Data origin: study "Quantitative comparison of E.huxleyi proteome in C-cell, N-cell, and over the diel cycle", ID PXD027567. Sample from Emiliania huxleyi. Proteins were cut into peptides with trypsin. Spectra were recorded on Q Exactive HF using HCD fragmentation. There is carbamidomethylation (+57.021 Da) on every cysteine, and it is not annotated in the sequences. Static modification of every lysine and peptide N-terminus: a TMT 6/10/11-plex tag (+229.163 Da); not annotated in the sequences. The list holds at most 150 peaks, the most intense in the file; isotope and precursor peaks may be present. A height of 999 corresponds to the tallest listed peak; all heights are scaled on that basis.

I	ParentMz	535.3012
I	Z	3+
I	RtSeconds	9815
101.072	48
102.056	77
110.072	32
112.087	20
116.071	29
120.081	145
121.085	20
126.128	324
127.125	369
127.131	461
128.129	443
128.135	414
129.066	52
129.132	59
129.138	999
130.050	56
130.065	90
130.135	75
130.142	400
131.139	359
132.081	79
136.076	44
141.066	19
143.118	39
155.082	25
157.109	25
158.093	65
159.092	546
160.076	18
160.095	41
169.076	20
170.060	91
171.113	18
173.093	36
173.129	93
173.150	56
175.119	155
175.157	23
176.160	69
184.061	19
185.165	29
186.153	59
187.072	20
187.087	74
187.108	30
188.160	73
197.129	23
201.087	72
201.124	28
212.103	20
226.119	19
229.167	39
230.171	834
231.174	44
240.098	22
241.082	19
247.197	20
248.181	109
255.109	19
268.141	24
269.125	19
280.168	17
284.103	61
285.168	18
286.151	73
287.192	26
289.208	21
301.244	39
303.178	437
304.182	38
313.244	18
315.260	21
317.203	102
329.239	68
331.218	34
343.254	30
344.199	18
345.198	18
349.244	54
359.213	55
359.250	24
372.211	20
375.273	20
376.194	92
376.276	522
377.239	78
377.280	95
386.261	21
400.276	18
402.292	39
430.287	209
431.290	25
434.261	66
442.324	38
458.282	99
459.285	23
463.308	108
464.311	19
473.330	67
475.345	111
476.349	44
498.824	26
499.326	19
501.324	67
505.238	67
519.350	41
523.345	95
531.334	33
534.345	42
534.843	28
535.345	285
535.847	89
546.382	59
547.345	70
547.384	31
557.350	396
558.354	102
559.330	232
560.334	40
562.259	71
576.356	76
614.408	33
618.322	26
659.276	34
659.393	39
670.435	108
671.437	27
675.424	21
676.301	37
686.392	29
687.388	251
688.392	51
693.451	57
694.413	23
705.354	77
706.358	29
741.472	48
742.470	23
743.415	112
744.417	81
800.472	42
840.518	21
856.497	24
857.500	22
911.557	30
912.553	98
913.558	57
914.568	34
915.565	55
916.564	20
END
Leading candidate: SLEQLVSISDQR
Assignment confidence: 0.99
Theoretical neutral mass: 1602.8780 Da; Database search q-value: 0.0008; Protein match: COP9 signalosome complex subunit 4 (EMIHUDRAFT_415737, R1ELX6); Organism: Emiliania huxleyi; Neutral mass: 1602.882 Da; Order taken from the database: S9-D10
Peak annotations: 129.138 -> reporter ion, 230.171 -> whole tag, 127.131 -> reporter ion, 128.129 -> reporter ion, 303.178 -> y(2), 128.135 -> reporter ion, 130.142 -> reporter ion, 127.125 -> reporter ion, 131.139 -> reporter ion, 126.128 -> reporter ion, 687.388 -> b(4), 559.330 -> b(3), 430.287 -> b(2), 175.119 -> y(1), 317.203 -> b(1), 705.354 -> y(6), 102.056 -> immonium E, 130.135 -> reporter ion, 286.151 -> y(2)-NH3, 505.238 -> y(4), 158.093 -> y(1)-NH3, 129.132 -> reporter ion, 688.392 -> b(4) isotope, 101.072 -> immonium Q, 231.174 -> whole tag isotope, 800.472 -> b(5), 560.334 -> b(3) isotope, 402.292 -> a(2), 659.393 -> a(4), 304.182 -> y(2) isotope, 531.334 -> a(3), 706.358 -> y(6) isotope, 618.322 -> y(5), 157.109 -> y(1)-H2O, 431.290 -> b(2) isotope, 289.208 -> a(1), 112.087 -> immonium R-NH3, 285.168 -> y(2)-H2O